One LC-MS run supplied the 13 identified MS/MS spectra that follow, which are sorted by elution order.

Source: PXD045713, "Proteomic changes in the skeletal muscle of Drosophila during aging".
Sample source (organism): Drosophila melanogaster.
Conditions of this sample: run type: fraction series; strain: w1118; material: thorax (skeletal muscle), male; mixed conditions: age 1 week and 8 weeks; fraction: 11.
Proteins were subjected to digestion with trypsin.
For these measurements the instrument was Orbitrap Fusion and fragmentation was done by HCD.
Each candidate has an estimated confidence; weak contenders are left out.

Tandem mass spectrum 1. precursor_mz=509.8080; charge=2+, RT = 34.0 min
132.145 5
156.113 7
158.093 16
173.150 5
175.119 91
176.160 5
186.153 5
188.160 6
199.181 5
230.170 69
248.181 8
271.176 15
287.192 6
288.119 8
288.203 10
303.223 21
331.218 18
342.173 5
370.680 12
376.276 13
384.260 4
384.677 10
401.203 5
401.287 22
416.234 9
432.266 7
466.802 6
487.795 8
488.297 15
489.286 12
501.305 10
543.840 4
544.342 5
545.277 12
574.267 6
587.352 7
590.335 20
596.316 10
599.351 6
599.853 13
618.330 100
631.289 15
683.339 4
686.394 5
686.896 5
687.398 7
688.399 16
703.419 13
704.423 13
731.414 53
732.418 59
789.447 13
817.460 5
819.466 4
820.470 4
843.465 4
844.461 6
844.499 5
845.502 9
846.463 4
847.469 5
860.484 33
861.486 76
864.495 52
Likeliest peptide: (tmt)-TTGELIR (confidence 0.99)
Molecular formula: C41[13C]4H80N11[15N]O14 | Share of listed intensity explained: 49% | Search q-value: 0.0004 | Protein: Proline dehydrogenase 1, mitochondrial (slgA, Q04499)
Fragment matches:
* 618.330 = b_4
* 175.119 = y_1
* 230.170 = cleaved tag
* 731.414 = b_5
* 401.287 = y_3
* 303.223 = a_1
* 590.335 = a_4
* 331.218 = b_1
* 688.399 = y_6
* 158.093 = y_1-NH3
* 271.176 = y_2-NH3
* 703.419 = a_5
* 489.286 = b_3
* 288.203 = y_2
* 288.119 = int. TGE
* 432.266 = b_2
* 587.352 = y_5
* 401.203 = int. TGEL
* 844.499 = b_6
* 384.260 = y_3-NH3

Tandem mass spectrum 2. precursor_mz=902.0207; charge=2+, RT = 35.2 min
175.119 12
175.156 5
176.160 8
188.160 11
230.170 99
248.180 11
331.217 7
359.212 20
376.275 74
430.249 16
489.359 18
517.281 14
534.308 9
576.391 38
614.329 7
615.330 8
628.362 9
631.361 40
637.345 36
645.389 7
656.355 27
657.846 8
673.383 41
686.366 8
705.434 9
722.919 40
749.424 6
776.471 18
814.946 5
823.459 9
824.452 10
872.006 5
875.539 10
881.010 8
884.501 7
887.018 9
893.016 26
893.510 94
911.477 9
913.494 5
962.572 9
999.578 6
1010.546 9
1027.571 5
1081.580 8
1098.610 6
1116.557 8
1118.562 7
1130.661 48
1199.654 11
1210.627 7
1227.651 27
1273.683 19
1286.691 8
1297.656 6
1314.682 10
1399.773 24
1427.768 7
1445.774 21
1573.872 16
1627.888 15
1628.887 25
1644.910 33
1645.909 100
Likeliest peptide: (tmt)-EASRPASVAESIK(tmt) (confidence 0.99)
Molecular formula: C72[13C]8H137N19[15N]2O25 | Share of listed intensity explained: 64% | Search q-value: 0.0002 | Protein: Microtubule-associated protein futsch (futsch, Q9W596)
Fragment matches:
* 230.170 = cleaved tag
* 893.510 = precursor-NH3++
* 376.275 = y_1
* 1130.661 = y_9
* 673.383 = b_4
* 722.919 = y_12++
* 576.391 = y_3
* 1227.651 = b_10
* 656.355 = b_4-NH3
* 893.016 = precursor-H2O++
* 1399.773 = a_12
* 359.212 = b_1
* 489.359 = y_2
* 776.471 = y_5
* 430.249 = b_2
* 517.281 = b_3
* 1199.654 = a_10
* 1314.682 = b_11
* 824.452 = b_6-NH3
* 875.539 = y_6
* 962.572 = y_7
* 705.434 = y_4
* 1010.546 = b_8-NH3
* 823.459 = b_6-H2O
* 911.477 = b_7-NH3
* 657.846 = b_11++
* 1081.580 = b_9-NH3
* 1286.691 = a_11
* 614.329 = b_10++
* 1210.627 = b_10-NH3
* 331.217 = a_1
* 1427.768 = b_12
* 645.389 = a_4
* 999.578 = a_8
* 1297.656 = b_11-NH3
* 1098.610 = b_9
* 1027.571 = b_8

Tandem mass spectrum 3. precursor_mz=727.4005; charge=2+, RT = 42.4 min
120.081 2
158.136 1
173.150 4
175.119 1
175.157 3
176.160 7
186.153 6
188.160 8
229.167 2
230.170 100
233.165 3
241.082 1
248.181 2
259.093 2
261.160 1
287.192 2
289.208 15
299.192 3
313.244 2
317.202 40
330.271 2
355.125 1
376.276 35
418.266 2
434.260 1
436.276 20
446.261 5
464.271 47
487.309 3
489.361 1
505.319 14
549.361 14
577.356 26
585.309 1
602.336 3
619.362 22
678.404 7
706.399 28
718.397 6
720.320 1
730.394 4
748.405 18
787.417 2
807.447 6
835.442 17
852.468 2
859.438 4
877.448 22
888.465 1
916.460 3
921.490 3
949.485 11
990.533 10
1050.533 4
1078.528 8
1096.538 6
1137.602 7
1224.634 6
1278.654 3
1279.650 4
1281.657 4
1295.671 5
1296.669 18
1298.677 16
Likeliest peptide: (tmt)-SFIEENEK(tmt) (confidence 0.99)
Molecular formula: C59[13C]8H106N12[15N]2O21 | Share of listed intensity explained: 81% | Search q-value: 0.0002
Fragment matches:
* 230.170 = cleaved tag
* 464.271 = b_2
* 317.202 = b_1
* 376.276 = y_1
* 706.399 = b_4
* 577.356 = b_3
* 877.448 = y_5
* 619.362 = y_3
* 436.276 = a_2
* 748.405 = y_4
* 835.442 = b_5
* 289.208 = a_1
* 549.361 = a_3
* 505.319 = y_2
* 949.485 = b_6
* 990.533 = y_6
* 1078.528 = b_7
* 1137.602 = y_7
* 678.404 = a_4
* 807.447 = a_5
* 718.397 = precursor-H2O++
* 446.261 = b_2-H2O
* 730.394 = y_4-H2O
* 859.438 = y_5-H2O
* 1050.533 = a_7
* 602.336 = y_3-NH3
* 233.165 = int. FI-CO
* 921.490 = a_6
* 487.309 = y_2-H2O
* 120.081 = Imm-F
* 259.093 = int. EE
* 241.082 = int. EE-H2O
* 261.160 = int. FI

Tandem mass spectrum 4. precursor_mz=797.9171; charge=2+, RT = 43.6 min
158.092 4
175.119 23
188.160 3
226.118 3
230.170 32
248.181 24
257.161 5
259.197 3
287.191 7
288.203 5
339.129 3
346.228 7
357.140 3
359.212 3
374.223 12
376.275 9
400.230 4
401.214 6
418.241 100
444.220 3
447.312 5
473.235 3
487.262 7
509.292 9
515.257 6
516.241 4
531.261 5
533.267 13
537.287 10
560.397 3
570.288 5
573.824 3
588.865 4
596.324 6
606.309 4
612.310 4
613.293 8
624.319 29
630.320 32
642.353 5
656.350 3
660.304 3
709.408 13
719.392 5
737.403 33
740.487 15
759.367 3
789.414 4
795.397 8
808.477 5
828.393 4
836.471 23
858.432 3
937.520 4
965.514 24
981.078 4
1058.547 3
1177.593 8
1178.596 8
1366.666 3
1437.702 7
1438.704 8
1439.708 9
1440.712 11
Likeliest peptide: (tmt)-GSYSLVEPDGSVR (confidence 0.99)
Molecular formula: C66[13C]4H112N17[15N]O24 | Share of listed intensity explained: 73% | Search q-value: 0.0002 | Protein: Cuticular protein 62Bc, isoform A (Cpr62Bc, Q9W077)
Fragment matches:
* 418.241 = y_4
* 737.403 = b_5
* 230.170 = cleaved tag
* 630.320 = y_6
* 624.319 = b_4
* 965.514 = b_7
* 836.471 = b_6
* 175.119 = y_1
* 533.267 = y_5
* 709.408 = a_5
* 374.223 = b_2
* 537.287 = b_3
* 509.292 = a_3
* 1178.596 = b_9 13C
* 613.293 = y_6-NH3
* 1177.593 = b_9
* 346.228 = a_2
* 287.191 = b_1
* 596.324 = a_4
* 401.214 = y_4-NH3
* 515.257 = y_5-H2O
* 257.161 = y_2-NH3
* 808.477 = a_6
* 719.392 = b_5-H2O
* 937.520 = a_7
* 606.309 = b_4-H2O
* 400.230 = y_4-H2O
* 516.241 = y_5-NH3
* 158.092 = y_1-NH3
* 612.310 = y_6-H2O
* 858.432 = y_8
* 1058.547 = y_10
* 759.367 = y_7
* 259.197 = a_1
* 357.140 = int. PDGS

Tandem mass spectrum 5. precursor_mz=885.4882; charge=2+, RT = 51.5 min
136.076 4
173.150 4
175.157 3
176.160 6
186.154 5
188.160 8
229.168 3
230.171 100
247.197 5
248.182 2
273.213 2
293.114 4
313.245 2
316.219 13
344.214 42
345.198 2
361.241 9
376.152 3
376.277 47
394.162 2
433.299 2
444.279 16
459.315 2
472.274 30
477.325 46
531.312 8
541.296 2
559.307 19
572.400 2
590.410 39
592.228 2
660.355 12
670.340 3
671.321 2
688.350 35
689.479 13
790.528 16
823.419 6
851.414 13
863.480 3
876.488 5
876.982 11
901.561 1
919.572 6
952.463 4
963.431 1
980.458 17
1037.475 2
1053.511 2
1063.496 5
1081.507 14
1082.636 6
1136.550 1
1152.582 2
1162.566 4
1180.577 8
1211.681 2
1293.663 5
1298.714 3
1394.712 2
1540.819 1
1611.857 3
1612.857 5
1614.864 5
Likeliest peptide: (tmt)-NQSEYETVLTK(tmt) (confidence 0.99)
Molecular formula: C72[13C]8H130N16[15N]2O26 | Share of listed intensity explained: 88% | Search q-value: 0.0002 | Protein: V-type proton ATPase subunit E (Vha26, P54611)
Fragment matches:
* 230.171 = cleaved tag
* 376.277 = y_1
* 477.325 = y_2
* 344.214 = b_1
* 590.410 = y_3
* 688.350 = b_4
* 472.274 = b_2
* 559.307 = b_3
* 980.458 = b_6
* 444.279 = a_2
* 790.528 = y_5
* 1081.507 = b_7
* 851.414 = b_5
* 316.219 = a_1
* 689.479 = y_4
* 660.355 = a_4
* 876.982 = precursor-NH3++
* 1180.577 = b_8
* 531.312 = a_3
* 919.572 = y_6
* 823.419 = a_5
* 1082.636 = y_7
* 1063.496 = b_7-H2O
* 876.488 = precursor-H2O++
* 1293.663 = b_9
* 1162.566 = b_8-H2O
* 952.463 = a_6
* 136.076 = Imm-Y
* 293.114 = int. EY
* 1298.714 = y_9
* 376.152 = int. YET-H2O
* 670.340 = b_4-H2O
* 671.321 = b_4-NH3
* 1053.511 = a_7
* 1152.582 = a_8
* 394.162 = int. YET
* 459.315 = y_2-H2O
* 541.296 = b_3-H2O
* 1211.681 = y_8
* 572.400 = y_3-H2O
* 1394.712 = b_10
* 901.561 = y_6-H2O
* 963.431 = b_6-NH3

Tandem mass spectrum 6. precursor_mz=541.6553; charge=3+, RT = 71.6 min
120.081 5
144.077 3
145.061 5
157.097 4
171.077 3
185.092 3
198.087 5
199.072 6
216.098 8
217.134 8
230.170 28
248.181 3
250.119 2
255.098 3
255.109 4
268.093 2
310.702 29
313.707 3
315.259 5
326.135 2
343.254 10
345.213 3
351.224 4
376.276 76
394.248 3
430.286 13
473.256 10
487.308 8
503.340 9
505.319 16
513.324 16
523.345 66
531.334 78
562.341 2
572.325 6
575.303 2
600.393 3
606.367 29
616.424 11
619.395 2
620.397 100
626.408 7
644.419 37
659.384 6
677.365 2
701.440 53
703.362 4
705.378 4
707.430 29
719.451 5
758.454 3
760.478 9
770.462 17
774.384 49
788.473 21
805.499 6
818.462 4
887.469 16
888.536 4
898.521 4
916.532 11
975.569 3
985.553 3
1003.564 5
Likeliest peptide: (tmt)-LSTIGSQSPFK(tmt) (confidence 0.99)
Molecular formula: C68[13C]8H125N15[15N]2O21 | Share of listed intensity explained: 75% | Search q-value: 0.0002 | Protein: Protein numb (numb, P16554)
Fragment matches:
* 620.397 = y_3
* 531.334 = b_3
* 376.276 = y_1
* 523.345 = y_2
* 701.440 = b_5
* 644.419 = b_4
* 707.430 = y_4
* 310.702 = y_3++
* 230.170 = cleaved tag
* 788.473 = b_6
* 770.462 = b_6-H2O
* 513.324 = b_3-H2O
* 430.286 = b_2
* 916.532 = b_7
* 616.424 = a_4
* 343.254 = b_1
* 760.478 = a_6
* 503.340 = a_3
* 216.098 = int. SQ
* 626.408 = b_4-H2O
* 198.087 = int. SQ-H2O
* 145.061 = int. GS
* 1003.564 = b_8
* 120.081 = Imm-F
* 315.259 = a_1
* 818.462 = y_5-NH3
* 888.536 = a_7
* 157.097 = int. SP-CO
* 898.521 = b_7-H2O
* 975.569 = a_8
* 185.092 = int. SP
* 345.213 = y_4-H2O++
* 985.553 = b_8-H2O

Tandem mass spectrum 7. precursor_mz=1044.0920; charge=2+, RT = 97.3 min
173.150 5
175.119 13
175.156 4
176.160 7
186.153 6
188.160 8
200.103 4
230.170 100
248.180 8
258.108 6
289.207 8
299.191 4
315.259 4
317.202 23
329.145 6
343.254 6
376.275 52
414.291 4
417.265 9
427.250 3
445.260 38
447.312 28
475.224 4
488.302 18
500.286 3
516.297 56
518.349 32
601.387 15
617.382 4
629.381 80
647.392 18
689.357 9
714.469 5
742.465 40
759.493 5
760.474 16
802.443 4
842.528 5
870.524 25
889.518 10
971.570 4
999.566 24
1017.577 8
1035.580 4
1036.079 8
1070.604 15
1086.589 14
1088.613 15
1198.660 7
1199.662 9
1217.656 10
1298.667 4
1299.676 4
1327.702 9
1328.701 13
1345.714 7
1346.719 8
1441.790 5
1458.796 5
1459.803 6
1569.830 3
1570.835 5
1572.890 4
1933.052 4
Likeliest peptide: (tmt)-SQALLQEAQELEAAK(tmt) (confidence 0.99)
Molecular formula: C85[13C]8H157N21[15N]2O30 | Share of listed intensity explained: 85% | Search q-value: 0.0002 | Protein: Stretchin-Mlck, isoform U (Strn-Mlck, A0A0B4KG35)
Fragment matches:
* 230.170 = cleaved tag
* 629.381 = b_4
* 516.297 = b_3
* 376.275 = y_1
* 742.465 = b_5
* 445.260 = b_2
* 518.349 = y_3
* 447.312 = y_2
* 870.524 = b_6
* 999.566 = b_7
* 317.202 = b_1
* 488.302 = a_3
* 647.392 = y_4
* 760.474 = y_5
* 1088.613 = y_8
* 1070.604 = b_8
* 601.387 = a_4
* 1328.701 = b_10 13C
* 1217.656 = y_9
* 889.518 = y_6
* 417.265 = a_2
* 1327.702 = b_10
* 1199.662 = b_9 13C
* 289.207 = a_1
* 1346.719 = y_10 13C
* 1017.577 = y_7
* 1036.079 = precursor-NH3++ 13C
* 1345.714 = y_10
* 1198.660 = b_9
* 1459.803 = y_11 13C
* 329.145 = int. QEA
* 258.108 = int. QE
* 1570.835 = b_12 13C
* 714.469 = a_5
* 1458.796 = y_11
* 842.528 = a_6
* 200.103 = int. QA
* 1035.580 = precursor-NH3++
* 971.570 = a_7
* 427.250 = b_2-H2O
* 1569.830 = b_12
* 500.286 = y_7-H2O++

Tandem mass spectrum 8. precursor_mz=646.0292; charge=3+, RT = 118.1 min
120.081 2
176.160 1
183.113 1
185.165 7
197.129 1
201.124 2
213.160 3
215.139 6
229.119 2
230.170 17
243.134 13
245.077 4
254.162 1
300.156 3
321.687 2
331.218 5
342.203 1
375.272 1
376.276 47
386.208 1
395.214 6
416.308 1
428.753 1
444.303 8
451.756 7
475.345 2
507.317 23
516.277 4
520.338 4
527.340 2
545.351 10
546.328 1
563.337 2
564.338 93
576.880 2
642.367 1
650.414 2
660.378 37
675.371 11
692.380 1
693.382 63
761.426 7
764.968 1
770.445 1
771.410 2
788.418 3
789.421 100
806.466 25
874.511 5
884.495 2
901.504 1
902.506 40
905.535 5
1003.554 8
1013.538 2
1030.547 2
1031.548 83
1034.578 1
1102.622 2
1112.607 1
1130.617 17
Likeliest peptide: (tmt)-TLTDELEVIEGMK(tmt) (confidence 0.99)
Molecular formula: C79[13C]8H148N16[15N]2O28S | Share of listed intensity explained: 93% | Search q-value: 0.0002 | Protein: Heat shock protein 60A (Hsp60A, O02649)
Fragment matches:
* 789.421 = b_5
* 564.338 = y_3
* 1031.548 = b_7
* 693.382 = y_4
* 376.276 = y_1
* 902.506 = b_6
* 660.378 = b_4
* 806.466 = y_5
* 507.317 = y_2
* 1130.617 = b_8
* 230.170 = cleaved tag
* 243.134 = int. EL
* 675.371 = y_4-H2O
* 545.351 = b_3
* 444.303 = b_2
* 1003.554 = a_7
* 761.426 = a_5
* 185.165 = int. VI-CO
* 215.139 = int. LT
* 905.535 = y_6
* 874.511 = a_6
* 331.218 = b_1
* 245.077 = int. DE
* 213.160 = int. VI
* 300.156 = int. IEG
* 201.124 = int. EV-CO
* 1102.622 = a_8
* 1013.538 = b_7-H2O
* 884.495 = b_6-H2O
* 229.119 = int. EV
* 771.410 = b_5-H2O
* 527.340 = b_3-H2O
* 642.367 = b_4-H2O
* 342.203 = int. LEV
* 1034.578 = y_7
* 1112.607 = b_8-H2O
* 197.129 = int. LT-H2O
* 546.328 = y_3-H2O
* 416.308 = a_2
* 254.162 = y_2++

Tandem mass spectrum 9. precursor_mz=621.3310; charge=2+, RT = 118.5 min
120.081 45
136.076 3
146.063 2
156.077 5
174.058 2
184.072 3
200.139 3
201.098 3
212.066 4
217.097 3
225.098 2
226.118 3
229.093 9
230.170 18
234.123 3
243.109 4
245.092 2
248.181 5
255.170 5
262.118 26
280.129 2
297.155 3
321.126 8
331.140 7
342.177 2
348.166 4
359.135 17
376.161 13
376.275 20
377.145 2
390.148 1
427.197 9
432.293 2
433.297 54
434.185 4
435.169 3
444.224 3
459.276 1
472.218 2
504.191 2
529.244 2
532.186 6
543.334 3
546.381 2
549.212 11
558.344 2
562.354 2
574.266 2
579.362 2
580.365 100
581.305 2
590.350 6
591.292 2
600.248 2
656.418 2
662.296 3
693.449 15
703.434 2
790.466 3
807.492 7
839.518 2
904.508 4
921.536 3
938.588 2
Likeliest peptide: (ac)-MFNNIFGK(tmt) (confidence 0.99)
Molecular formula: C55[13C]4H89N12[15N]O14S | Share of listed intensity explained: 73% | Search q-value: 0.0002 | Protein: Charged multivesicular body protein 2b (CHMP2B, Q9VRJ5)
Fragment matches:
* 580.365 = y_3
* 433.297 = y_2
* 120.081 = Imm-F
* 262.118 = int. FN
* 376.275 = y_1
* 230.170 = cleaved tag
* 693.449 = y_4
* 376.161 = int. FNN
* 549.212 = b_4
* 229.093 = int. NN
* 321.126 = b_2
* 807.492 = y_5
* 532.186 = b_4-NH3
* 904.508 = y_6-NH3
* 435.169 = b_3
* 790.466 = y_5-NH3
* 201.098 = int. NN-CO
* 234.123 = int. FN-CO
* 921.536 = y_6
* 662.296 = b_5
* 342.177 = int. NNI
* 174.058 = b_1
* 146.063 = a_1
* 562.354 = y_3-H2O

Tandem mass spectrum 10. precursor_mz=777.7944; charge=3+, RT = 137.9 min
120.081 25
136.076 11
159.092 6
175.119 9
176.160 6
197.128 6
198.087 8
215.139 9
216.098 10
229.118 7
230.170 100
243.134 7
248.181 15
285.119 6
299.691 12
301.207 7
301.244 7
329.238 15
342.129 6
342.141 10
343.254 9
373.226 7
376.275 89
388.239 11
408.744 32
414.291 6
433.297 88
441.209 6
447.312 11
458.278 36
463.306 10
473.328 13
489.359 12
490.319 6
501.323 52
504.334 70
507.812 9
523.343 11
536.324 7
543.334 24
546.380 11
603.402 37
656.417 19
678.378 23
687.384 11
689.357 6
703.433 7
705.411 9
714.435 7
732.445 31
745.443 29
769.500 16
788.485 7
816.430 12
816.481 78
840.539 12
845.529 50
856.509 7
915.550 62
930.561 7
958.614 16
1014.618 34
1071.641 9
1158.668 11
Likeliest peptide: (tmt)-ASIPFAVVGSNTILEVAGK(tmt) (confidence 0.99)
Molecular formula: C101[13C]8H181N23[15N]2O30 | Share of listed intensity explained: 67% | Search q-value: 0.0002
Fragment matches:
* 230.170 = cleaved tag
* 376.275 = y_1
* 433.297 = y_2
* 816.481 = b_6
* 504.334 = y_3
* 915.550 = b_7
* 501.323 = b_3
* 845.529 = y_6
* 603.402 = y_4
* 1014.618 = b_8
* 732.445 = y_5
* 745.443 = b_5
* 120.081 = Imm-F
* 958.614 = y_7
* 473.328 = a_3
* 388.239 = b_2
* 1158.668 = b_10
* 216.098 = int. NT
* 1071.641 = b_9
* 215.139 = int. TI
* 198.087 = int. NT-H2O
* 243.134 = int. LE
* 788.485 = a_6
* 301.207 = b_1
* 714.435 = y_5-H2O
* 229.118 = int. EV
* 197.128 = int. TI-H2O

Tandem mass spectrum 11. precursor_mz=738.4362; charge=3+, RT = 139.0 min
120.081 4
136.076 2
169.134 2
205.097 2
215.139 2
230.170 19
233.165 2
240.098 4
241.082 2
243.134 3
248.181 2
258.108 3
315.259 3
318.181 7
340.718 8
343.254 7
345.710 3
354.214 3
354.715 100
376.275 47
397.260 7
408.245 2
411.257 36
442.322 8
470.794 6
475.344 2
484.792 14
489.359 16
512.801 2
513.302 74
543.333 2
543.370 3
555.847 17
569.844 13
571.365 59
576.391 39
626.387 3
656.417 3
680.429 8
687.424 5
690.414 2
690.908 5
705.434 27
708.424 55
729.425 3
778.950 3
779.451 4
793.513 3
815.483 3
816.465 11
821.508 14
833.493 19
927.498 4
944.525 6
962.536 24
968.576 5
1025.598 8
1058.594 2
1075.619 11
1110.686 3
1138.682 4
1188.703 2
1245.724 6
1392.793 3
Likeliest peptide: (tmt)-IVEHLFGLLEQESIK(tmt) (confidence 0.99)
Molecular formula: C97[13C]8H171N21[15N]2O28 | Share of listed intensity explained: 91% | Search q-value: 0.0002 | Protein: Microsomal triacylglycerol transfer protein (Mtp, Q9VIH3)
Fragment matches:
* 354.715 = b_4++
* 513.302 = b_7++
* 571.365 = b_3
* 708.424 = b_4
* 376.275 = y_1
* 576.391 = y_3
* 411.257 = b_5++
* 705.434 = y_4
* 962.536 = y_6
* 833.493 = y_5
* 230.170 = cleaved tag
* 489.359 = y_2
* 484.792 = b_6++
* 821.508 = b_5
* 569.844 = b_8++
* 816.465 = y_5-NH3
* 1075.619 = y_7
* 680.429 = a_4
* 442.322 = b_2
* 1025.598 = b_7
* 318.181 = int. LFG
* 343.254 = b_1
* 944.525 = y_6-H2O
* 1245.724 = y_9
* 687.424 = y_4-H2O
* 968.576 = b_6
* 690.908 = b_10++
* 120.081 = Imm-F
* 1138.682 = b_8
* 240.098 = int. EQ-H2O
* 543.370 = a_3
* 258.108 = int. EQ
* 315.259 = a_1
* 793.513 = a_5
* 243.134 = int. LE
* 815.483 = y_5-H2O
* 626.387 = b_9++
* 1110.686 = a_8
* 345.710 = b_4-H2O++
* 1392.793 = y_10
* 408.245 = y_5-H2O++
* 690.414 = b_4-H2O
* 205.097 = int. FG
* 1188.703 = y_8
* 215.139 = int. LE-CO
* 1058.594 = y_7-NH3

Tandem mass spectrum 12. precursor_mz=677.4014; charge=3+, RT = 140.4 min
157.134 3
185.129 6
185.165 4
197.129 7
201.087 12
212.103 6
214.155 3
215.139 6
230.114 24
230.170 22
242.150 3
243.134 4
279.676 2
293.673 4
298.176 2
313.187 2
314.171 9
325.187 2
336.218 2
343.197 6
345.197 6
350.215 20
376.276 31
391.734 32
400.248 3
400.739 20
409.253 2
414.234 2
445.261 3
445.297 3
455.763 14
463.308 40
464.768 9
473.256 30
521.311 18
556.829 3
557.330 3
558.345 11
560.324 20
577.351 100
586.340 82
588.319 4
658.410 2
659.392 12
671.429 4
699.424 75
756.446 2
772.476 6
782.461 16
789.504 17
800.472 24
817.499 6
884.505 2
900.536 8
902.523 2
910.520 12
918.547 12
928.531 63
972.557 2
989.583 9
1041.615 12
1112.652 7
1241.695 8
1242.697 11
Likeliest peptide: (tmt)-DQIITQLAELVNSK(tmt) (confidence 0.99)
Molecular formula: C84[13C]8H158N20[15N]2O28 | Share of listed intensity explained: 83% | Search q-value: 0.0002 | Protein: THUMP domain-containing protein 1 homolog (CG15014, Q9VZD8)
Fragment matches:
* 577.351 = y_3
* 586.340 = b_3
* 699.424 = b_4
* 928.531 = b_6
* 463.308 = y_2
* 376.276 = y_1
* 473.256 = b_2
* 230.114 = int. TQ
* 800.472 = b_5
* 230.170 = cleaved tag
* 560.324 = y_3-NH3
* 789.504 = y_5
* 782.461 = b_5-H2O
* 910.520 = b_6-H2O
* 1041.615 = b_7
* 201.087 = int. AE
* 659.392 = y_4-NH3
* 918.547 = y_6
* 558.345 = a_3
* 1242.697 = b_9 13C
* 314.171 = int. LAE
* 989.583 = y_7
* 1241.695 = b_9
* 900.536 = y_6-H2O
* 197.129 = int. IT-H2O
* 1112.652 = b_8
* 185.129 = int. LA
* 215.139 = int. IT
* 343.197 = int. ITQ
* 345.197 = b_1
* 772.476 = y_5-NH3
* 212.103 = int. TQ-H2O
* 671.429 = a_4
* 243.134 = int. EL
* 445.297 = y_2-H2O
* 445.261 = a_2
* 242.150 = int. QI
* 214.155 = int. QI-CO
* 157.134 = int. LA-CO
* 972.557 = y_7-NH3
* 658.410 = y_4-H2O
* 313.187 = int. QLA
* 325.187 = int. ITQ-H2O
* 414.234 = int. TQLA

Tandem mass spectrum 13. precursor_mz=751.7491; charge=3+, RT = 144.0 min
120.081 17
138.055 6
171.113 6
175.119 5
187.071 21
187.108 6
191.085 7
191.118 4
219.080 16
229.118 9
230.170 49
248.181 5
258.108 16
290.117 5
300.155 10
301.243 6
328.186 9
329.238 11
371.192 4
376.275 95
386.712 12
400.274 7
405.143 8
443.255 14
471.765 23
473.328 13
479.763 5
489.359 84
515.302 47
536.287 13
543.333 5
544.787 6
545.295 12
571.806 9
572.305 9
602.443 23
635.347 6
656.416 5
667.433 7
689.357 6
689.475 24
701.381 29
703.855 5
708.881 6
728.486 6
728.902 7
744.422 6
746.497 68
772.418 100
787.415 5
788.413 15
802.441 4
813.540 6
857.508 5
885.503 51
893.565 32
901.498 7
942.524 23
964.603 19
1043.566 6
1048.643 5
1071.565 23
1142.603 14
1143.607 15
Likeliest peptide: (tmt)-VADWALGEAM(ox)AFGSLLK(tmt) (confidence 0.99)
Molecular formula: C98[13C]8H167N21[15N]2O28S | Share of listed intensity explained: 77% | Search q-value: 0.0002 | Protein: 2-oxoglutarate dehydrogenase, mitochondrial (Ogdh1, A8JNU6)
Fragment matches:
* 772.418 = b_5
* 376.275 = y_1
* 489.359 = y_2
* 746.497 = y_5
* 885.503 = b_6
* 230.170 = cleaved tag
* 515.302 = b_3
* 893.565 = y_6
* 701.381 = b_4
* 689.475 = y_4
* 1071.565 = b_8
* 602.443 = y_3
* 942.524 = b_7
* 187.071 = int. AD
* 964.603 = y_7
* 120.081 = Imm-F
* 258.108 = int. GEA
* 219.080 = int. AM(ox)
* 1143.607 = b_9 13C
* 1142.603 = b_9
* 329.238 = b_1
* 300.155 = int. LGE
* 405.143 = int. GEAM(ox)
* 191.085 = int. AM(ox)-CO
* 400.274 = b_2
* 301.243 = a_1
* 728.486 = y_5-H2O
* 744.422 = a_5
* 171.113 = int. LG
* 1043.566 = a_8
* 290.117 = int. AM(ox)A
* 857.508 = a_6
* 371.192 = int. ALGE